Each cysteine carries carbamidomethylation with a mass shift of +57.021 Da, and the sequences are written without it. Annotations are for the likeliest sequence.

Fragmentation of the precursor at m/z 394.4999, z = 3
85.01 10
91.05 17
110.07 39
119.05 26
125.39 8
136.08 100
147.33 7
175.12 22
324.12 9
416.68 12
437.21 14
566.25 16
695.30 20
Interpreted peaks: y1 +R at 175.12, y3 +FD at 437.21, y4 +E at 566.25, y5 +E at 695.30, y6²⁺ +H at 416.68, immonium H at 110.07, immonium Y at 136.08
Matches: {"YADHEEFDR": "confident, 99%"}
Chemical formula: C51H68N14O19; Monoisotopic mass: 1180.4785 Da; Error: -0.5 ppm; Intensity explained: 75%; Bonds covered: 5 of 8; From protein: Polyribonucleotide nucleotidyltransferase (pnp, Q97S28); Species: Streptococcus pneumoniae

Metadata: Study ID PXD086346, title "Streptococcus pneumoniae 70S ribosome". The sample is from Streptococcus pneumoniae TIGR4. Conditions of this sample: strain: TIGR4; material: purified 70S ribosome; extract: in-gel trypsin digest, three gel slices. Protein digestion was performed with trypsin. Acquisition was done on Q Exactive HF.